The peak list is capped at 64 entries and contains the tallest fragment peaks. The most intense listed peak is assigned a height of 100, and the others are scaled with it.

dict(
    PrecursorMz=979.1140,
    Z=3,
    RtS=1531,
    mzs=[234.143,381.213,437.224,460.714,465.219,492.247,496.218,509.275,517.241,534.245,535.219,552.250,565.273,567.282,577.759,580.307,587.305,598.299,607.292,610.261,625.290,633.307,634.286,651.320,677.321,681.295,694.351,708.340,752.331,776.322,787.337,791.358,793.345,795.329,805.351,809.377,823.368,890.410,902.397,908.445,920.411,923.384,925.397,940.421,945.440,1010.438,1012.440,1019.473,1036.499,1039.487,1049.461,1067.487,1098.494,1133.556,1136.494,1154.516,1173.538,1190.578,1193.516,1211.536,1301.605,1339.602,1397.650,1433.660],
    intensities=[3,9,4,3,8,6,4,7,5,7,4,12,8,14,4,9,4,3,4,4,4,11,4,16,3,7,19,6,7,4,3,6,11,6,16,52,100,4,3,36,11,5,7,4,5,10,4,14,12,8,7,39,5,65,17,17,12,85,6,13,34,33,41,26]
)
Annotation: {"y2 +SK": 234.143, "y3 +F": 381.213, "y4 +Q": 509.275, "y5 +A": 580.307, "y6 +N": 694.351, "y7 +D": 809.377, "y8 +V": 908.445, "y9 +Q": 1036.499, "y10 +P": 1133.556, "y10^2": 567.282, "y11 +G": 1190.578, "y13 +DQ": 1433.660, "b5": 465.219, "b6 +S": 552.250, "b7 +V": 651.320, "b8 +G": 708.340, "b9 +D": 823.368, "b10 +P": 920.411, "b10^2": 460.714, "b11 +F": 1067.487, "b11^2": 534.245, "b12 +S": 1154.516, "b12^2": 577.759, "b13 +G": 1211.536, "b14 +Q": 1339.602, "y4-NH3": 492.247, "y6-NH3": 677.321, "y7-H2O": 791.358, "y9-NH3": 1019.473, "y12-NH3": 1301.605, "b6-NH3": 535.219, "b7-H2O": 633.307, "b7-NH3": 634.286, "b9-H2O": 805.351, "a5": 437.224, "a11": 1039.487, "int(PFSGQ)": 517.241, "int(PQVDNA)": 625.290}
Leading candidate: AAANHSVGDPFSGQYDQGPQVDNAQFSK
Est. probability: 99%
Modifications: none
Molecular formula: C126H183N37O45
Calculated mass: 2934.3169 Da
Matched intensity: 79%
Cleavages seen: 21 of 27
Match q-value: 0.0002
Protein match: Aldehyde dehydrogenase domain-containing protein (PPAR00522_LOCUS17301, A0A7S0VE95)
Residues the ladder does not order: A1-H5, D16-Q17, S27-K28

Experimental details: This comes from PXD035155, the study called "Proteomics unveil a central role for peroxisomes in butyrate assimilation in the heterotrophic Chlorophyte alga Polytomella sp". Sample origin: Polytomella sp. SAG 198.80. Digested with trypsin. MS used: Q Exactive HF.